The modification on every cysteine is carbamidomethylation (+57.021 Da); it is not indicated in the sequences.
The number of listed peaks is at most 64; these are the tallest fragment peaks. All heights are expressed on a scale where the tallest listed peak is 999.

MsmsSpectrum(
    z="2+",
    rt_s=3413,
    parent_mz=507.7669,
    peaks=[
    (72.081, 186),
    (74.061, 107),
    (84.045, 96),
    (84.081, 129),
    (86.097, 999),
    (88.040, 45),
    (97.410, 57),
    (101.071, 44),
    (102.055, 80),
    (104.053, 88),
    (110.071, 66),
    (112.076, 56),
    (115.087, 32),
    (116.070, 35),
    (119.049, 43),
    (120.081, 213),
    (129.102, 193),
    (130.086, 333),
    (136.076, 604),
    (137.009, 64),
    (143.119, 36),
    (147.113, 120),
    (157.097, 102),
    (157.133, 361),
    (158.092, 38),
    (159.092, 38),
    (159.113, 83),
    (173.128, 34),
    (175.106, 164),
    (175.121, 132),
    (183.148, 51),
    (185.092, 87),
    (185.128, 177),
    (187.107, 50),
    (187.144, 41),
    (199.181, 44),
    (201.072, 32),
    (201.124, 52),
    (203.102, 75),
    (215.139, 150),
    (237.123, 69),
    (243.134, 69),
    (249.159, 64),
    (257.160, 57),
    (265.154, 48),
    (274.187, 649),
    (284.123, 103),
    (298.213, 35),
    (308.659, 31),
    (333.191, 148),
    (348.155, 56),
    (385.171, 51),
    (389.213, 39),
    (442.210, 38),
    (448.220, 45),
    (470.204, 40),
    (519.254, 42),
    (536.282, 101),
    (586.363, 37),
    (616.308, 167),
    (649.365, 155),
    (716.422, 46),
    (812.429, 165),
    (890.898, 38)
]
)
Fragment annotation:
- 175.12: y(1)
- 274.19: y(2)
- 389.21: y(3)
- 536.28: y(4)
- 649.37: y(5)
- 812.43: y(6)
- 203.10: b(2)
- 158.09: y(1)-NH3
- 257.16: y(2)-NH3
- 519.25: y(4)-NH3
- 185.09: b(2)-H2O
- 348.16: b(3)-H2O
- 74.06: a(1)
- 175.11: a(2)
- 72.08: imm V
- 86.10: imm L/I
- 88.04: imm D
- 120.08: imm F
- 136.08: imm Y
Putative IDs:
#1 TTYLFDVR | confident
Chemical formula: C47H71N11O14 | Calculated monoisotopic mass: 1013.5182 Da | Backbone bonds with an ion: 6 of 7 | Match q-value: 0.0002 | Order taken from the database: none

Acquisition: Peptides were generated by digestion with trypsin. The instrument in this experiment was Q Exactive; ions were fragmented by HCD.